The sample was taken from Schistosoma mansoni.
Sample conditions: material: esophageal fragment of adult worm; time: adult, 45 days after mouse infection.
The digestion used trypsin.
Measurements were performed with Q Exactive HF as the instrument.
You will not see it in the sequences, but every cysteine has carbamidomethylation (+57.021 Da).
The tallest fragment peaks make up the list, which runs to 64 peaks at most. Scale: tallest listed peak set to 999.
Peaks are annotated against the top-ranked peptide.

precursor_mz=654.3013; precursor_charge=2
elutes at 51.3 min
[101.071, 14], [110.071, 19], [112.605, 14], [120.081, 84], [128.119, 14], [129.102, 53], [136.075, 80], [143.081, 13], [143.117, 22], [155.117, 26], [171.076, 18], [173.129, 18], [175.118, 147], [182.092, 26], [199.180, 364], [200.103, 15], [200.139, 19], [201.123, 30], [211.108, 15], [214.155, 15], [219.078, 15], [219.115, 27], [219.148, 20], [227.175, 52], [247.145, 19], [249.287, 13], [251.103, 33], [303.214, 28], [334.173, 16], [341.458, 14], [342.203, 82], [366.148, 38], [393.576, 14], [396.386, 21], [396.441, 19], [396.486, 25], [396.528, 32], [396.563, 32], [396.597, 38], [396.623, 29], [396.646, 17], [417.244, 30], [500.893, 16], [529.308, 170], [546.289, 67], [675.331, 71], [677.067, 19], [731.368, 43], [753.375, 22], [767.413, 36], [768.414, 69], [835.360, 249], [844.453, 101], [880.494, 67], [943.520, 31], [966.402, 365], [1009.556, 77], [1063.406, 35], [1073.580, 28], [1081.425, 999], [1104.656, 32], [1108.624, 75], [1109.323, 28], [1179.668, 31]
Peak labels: 175.118 y1 | 199.180 a2 | 227.175 b2 | 342.203 b3 | 417.244 y3 | 546.289 y4 | 675.331 y5 | 835.360 y6 | 966.402 y7 | 1063.406 y8-H2O | 1081.425 y8
Candidate: LIDMCEELER 99%
PTMs: only the fixed ones
Chemical formula: C53H90N14O20S2
Precursor error: -1.3 ppm
Backbone bonds with an ion: 7 of 9
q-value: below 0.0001
Order not shown by the fragments: L8-E9